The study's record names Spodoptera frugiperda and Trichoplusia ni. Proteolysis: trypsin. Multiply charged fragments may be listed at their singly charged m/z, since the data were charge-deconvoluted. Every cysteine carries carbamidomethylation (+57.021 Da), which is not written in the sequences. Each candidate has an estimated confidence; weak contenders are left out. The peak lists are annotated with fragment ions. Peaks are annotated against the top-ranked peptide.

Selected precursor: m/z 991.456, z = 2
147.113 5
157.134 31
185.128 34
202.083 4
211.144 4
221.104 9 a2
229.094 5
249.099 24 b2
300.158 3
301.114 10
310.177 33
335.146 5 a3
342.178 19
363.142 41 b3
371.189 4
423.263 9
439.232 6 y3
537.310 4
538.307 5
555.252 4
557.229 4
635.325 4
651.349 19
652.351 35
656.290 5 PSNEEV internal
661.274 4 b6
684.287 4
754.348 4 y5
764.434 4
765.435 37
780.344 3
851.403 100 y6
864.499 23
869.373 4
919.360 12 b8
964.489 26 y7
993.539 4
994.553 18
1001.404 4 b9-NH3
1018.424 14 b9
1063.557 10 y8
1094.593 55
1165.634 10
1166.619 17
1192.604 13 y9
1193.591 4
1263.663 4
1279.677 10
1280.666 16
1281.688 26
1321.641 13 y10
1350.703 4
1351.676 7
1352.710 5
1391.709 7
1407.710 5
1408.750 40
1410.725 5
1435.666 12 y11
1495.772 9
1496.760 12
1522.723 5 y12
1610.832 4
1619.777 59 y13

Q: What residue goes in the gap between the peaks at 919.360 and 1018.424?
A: The spacing of 99.064 matches valine (V), whose residue mass is 99.068.

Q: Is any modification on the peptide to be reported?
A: Yes. Modification(s): cyclisation to pyroglutamate on the N-terminus.

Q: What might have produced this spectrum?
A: [Gln->pyro-Glu]-QHNPSNEEVIPWETYR
Reliability: 99%
Runners-up: none found

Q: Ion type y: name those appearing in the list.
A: y3, y5, y6, y7, y8, y9, y10, y11, y12 and y13.

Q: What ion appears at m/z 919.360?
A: The peak at m/z 919.360 belongs to b8, i.e. the first 8 residues (QHNPSNEE), charge 1+.

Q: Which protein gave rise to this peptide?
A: Reticulocalbin-3 (LOC113508566, A0A7E5X2Q6, Trichoplusia ni), residues 114 to 129.

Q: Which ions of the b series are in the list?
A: b2, b3, b6, b8 and b9.